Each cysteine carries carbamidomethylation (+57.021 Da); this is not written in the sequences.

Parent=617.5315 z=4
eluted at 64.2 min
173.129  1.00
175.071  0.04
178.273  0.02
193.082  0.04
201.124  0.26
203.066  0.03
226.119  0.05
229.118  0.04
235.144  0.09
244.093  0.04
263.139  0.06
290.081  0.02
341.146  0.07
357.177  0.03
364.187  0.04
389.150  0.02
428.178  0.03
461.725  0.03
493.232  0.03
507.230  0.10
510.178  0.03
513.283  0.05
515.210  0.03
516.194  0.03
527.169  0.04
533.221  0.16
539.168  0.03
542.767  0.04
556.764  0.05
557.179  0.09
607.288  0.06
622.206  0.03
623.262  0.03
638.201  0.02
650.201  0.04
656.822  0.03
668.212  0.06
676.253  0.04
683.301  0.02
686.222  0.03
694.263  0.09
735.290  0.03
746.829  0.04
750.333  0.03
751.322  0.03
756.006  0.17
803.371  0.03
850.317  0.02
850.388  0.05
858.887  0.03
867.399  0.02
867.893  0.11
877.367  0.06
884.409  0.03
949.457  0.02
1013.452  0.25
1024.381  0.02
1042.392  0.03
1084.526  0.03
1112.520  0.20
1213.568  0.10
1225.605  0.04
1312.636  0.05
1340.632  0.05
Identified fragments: 193.082 y2, 533.221 y5, 686.222 y6, 1042.392 y9, 201.124 b2, 364.187 b3, 1084.526 b9, 542.767 b9 2+, 1213.568 b10, 607.288 b10 2+, 1312.636 b11, 656.822 b11 2+, 175.071 y2-H2O, 515.210 y5-H2O, 516.194 y5-NH3, 668.212 y6-H2O, 1024.381 y9-H2O, 173.129 a2, 203.066 DS internal, 226.119 PQ internal, 229.118 EV internal, 235.144 VY-CO internal, 244.093 DQ internal, 263.139 VY internal, 290.081 CE internal, 341.146 PQD internal, 357.177 LDQ internal, 389.150 CEV internal, 428.178 PQDS internal, 510.178 DQLE[Cation:Al] internal, 513.283 YVIH internal
Ranked matches:
1. TVYVIHPNCEVLDQLEPQDSS with an aluminium ion in place of three protons (+23.958 Da); the site is not settled: 40%
Measured neutral mass: 2466.097 Da

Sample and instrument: The biological material was derived from Saccharomyces cerevisiae. Experimental condition: run type: fraction series; material: purified MCM2-7 double hexamer-Sld3/Sld7 protein complex; treatment: BS3 crosslinking; dose: 5 mM BS3; extract: tryptic peptides, size exclusion enriched crosslinked peptides; fraction: SEC fraction 8. Peptides were generated by digestion with trypsin. Instrument = Orbitrap Fusion Lumos.